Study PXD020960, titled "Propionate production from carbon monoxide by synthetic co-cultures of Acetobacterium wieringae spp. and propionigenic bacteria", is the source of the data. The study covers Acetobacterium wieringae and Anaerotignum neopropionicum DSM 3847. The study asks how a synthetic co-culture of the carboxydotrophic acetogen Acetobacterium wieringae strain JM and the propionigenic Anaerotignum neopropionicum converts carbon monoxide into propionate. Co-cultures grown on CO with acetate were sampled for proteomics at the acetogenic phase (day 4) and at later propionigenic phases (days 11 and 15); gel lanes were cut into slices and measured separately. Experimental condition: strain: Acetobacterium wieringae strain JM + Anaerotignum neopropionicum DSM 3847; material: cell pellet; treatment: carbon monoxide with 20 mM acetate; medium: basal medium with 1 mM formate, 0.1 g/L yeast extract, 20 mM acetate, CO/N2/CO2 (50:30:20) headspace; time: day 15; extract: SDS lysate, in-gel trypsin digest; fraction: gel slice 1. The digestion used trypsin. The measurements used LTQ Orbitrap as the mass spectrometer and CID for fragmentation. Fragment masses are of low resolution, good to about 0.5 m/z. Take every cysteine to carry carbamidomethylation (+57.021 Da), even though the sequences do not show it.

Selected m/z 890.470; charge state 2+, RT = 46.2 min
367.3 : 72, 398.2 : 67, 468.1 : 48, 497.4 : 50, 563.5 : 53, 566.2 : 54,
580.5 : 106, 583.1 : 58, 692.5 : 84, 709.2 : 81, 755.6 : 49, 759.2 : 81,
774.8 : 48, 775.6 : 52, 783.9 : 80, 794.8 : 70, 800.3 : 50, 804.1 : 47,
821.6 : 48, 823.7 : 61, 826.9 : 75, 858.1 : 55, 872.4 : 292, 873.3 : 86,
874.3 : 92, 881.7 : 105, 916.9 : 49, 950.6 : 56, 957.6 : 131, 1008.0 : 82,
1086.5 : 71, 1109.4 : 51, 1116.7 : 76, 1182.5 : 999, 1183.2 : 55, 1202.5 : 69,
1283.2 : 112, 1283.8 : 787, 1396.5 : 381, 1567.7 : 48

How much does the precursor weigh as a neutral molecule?
Evaluating 2 × (m/z − 1.00728) gives 1778.925 Da.

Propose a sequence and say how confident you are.
VNGIITPGAYLDYLDR (confidence 99%)

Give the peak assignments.
367.3  b4-NH3
497.4  b5
566.2  y4
580.5  b6-H2O
583.1  y10-H2O^2+
755.6  y13^2+
783.9  y14^2+
794.8  y6
823.7  b9
881.7  prec-H2O^2+
957.6  y7
1182.5  y10
1283.8  y11
1396.5  y12

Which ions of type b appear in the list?
b5 and b9.

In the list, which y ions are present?
y4, y6, y7, y10, y11, y12, y13 and y14.

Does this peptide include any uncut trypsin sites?
No.

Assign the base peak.
That's y10 at m/z 1182.5, in other words the last 10 residues (PGAYLDYLDR), charge 1+.